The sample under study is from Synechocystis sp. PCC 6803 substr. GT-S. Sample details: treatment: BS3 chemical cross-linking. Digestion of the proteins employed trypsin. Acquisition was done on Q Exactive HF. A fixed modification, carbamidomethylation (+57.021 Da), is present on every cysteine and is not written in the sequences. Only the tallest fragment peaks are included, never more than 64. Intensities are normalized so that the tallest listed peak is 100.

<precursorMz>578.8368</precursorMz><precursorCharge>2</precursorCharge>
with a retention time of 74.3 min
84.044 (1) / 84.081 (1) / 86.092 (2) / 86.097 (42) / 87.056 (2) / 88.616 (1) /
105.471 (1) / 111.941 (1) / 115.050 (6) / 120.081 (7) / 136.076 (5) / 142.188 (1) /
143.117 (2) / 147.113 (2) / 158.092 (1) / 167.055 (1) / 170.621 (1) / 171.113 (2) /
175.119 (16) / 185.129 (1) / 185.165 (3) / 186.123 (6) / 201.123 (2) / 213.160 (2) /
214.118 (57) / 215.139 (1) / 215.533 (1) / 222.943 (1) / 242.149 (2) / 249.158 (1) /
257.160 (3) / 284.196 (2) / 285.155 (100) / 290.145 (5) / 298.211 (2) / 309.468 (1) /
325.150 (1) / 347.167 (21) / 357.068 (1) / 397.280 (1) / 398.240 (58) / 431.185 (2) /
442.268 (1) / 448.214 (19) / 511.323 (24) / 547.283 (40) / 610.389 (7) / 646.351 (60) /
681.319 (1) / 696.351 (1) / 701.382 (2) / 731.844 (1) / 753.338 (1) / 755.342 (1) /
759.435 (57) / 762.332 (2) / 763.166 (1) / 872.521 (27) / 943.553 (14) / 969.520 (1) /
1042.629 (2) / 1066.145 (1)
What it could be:
  (+43.01)-AVALLVVTGDR, 0.90
Modifications: carbamylation on the N-terminus
Formula: C50H89N15O16
Precursor mass error: -1.8 ppm
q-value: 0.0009
Species: Synechocystis sp.
Observed mass: 1155.659 Da
Assigned peaks:
84.044 (1) = ? / 84.081 (1) = ? / 86.092 (2) = ? / 86.097 (42) = immonium L/I / 87.056 (2) = a1 / 88.616 (1) = ? /
105.471 (1) = ? / 111.941 (1) = ? / 115.050 (6) = b1 / 120.081 (7) = ? / 136.076 (5) = ? / 142.188 (1) = ? /
143.117 (2) = int VA-CO / 147.113 (2) = ? / 158.092 (1) = y1-NH3 / 167.055 (1) = ? / 170.621 (1) = ? / 171.113 (2) = int VA /
175.119 (16) = y1 / 185.129 (1) = int AL / 185.165 (3) = int LV-CO / 186.123 (6) = a2 / 201.123 (2) = int VT / 213.160 (2) = int LV /
214.118 (57) = b2 / 215.139 (1) = ? / 215.533 (1) = ? / 222.943 (1) = ? / 242.149 (2) = ? / 249.158 (1) = ? /
257.160 (3) = a3 / 284.196 (2) = int VAL / 285.155 (100) = b3 / 290.145 (5) = y2 / 298.211 (2) = int ALL / 309.468 (1) = ? /
325.150 (1) = ? / 347.167 (21) = y3 / 357.068 (1) = ? / 397.280 (1) = int VALL / 398.240 (58) = b4 / 431.185 (2) = y4-NH3 /
442.268 (1) = ? / 448.214 (19) = y4 / 511.323 (24) = b5 / 547.283 (40) = y5 / 610.389 (7) = b6 / 646.351 (60) = y6 /
681.319 (1) = ? / 696.351 (1) = ? / 701.382 (2) = ? / 731.844 (1) = ? / 753.338 (1) = ? / 755.342 (1) = ? /
759.435 (57) = y7 / 762.332 (2) = ? / 763.166 (1) = ? / 872.521 (27) = y8 / 943.553 (14) = y9 / 969.520 (1) = ? /
1042.629 (2) = y10 / 1066.145 (1) = ?